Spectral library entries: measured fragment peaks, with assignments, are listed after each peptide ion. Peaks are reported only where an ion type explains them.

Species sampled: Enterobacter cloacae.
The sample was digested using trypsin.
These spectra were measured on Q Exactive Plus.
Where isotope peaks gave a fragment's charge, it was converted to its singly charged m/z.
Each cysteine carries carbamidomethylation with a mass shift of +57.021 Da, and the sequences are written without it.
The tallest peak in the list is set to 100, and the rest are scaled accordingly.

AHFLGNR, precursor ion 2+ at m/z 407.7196
(86.097 58) = immonium L/I
(87.056 3) = immonium N
(110.072 40) = immonium H
(112.087 5) = immonium R-NH3
(120.081 14) = immonium F
(158.093 4) = y1-NH3
(175.119 25) = y1
(181.109 28) = a2
(209.104 76) = b2
(257.140 2) = internal HF-CO
(285.135 4) = internal HF
(329.157 5) = y3-NH3
(338.163 4) = b3-H2O
(346.183 11) = y3
(356.173 15) = b3
(459.268 34) = y4
(589.310 6) = y5-NH3
(606.337 100) = y5
(743.396 37) = y6
Confidence: 0.98